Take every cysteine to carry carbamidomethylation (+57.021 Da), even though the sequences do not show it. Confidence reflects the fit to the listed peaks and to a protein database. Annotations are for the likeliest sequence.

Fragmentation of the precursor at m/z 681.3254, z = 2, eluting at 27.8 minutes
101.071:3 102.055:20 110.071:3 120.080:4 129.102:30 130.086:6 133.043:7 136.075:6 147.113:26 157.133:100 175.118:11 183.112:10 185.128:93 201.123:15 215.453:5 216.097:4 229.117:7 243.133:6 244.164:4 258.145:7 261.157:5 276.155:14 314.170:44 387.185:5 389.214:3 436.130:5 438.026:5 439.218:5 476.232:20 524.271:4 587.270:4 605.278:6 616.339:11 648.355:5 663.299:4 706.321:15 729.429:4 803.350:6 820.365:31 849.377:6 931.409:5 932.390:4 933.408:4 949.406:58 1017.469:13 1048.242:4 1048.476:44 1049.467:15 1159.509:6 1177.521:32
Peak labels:
| m/z | ion |
|---|---|
| 147.11 | y1 |
| 276.16 | y2 |
| 476.23 | y4 |
| 605.28 | y5 |
| 706.32 | y6 |
| 820.37 | y7 |
| 949.41 | y8 |
| 1048.48 | y9 |
| 1177.52 | y10 |
| 185.13 | b2 |
| 314.17 | b3 |
| 129.10 | y1-H2O |
| 130.09 | y1-NH3 |
| 258.15 | y2-H2O |
| 387.19 | y3-H2O |
| 587.27 | y5-H2O |
| 932.39 | y8-NH3 |
| 1159.51 | y10-H2O |
| 524.27 | b5-H2O |
| 157.13 | a2 |
| 201.12 | int(EV-CO) |
| 216.10 | int(NT) |
| 229.12 | int(EV) |
| 243.13 | int(LE) |
| 102.06 | E immonium |
Interpretation: ALEVENTEAEEK [0.99]
Modified residues: none
Chemical formula: C56H92N14O25
Explained intensity: 80%
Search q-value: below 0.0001
Residues whose order the peaks leave open: A1-L2, A9-E10

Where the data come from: Source species: Nasonia vitripennis. Enzyme used for proteolysis: trypsin. Instrument | Q Exactive HF.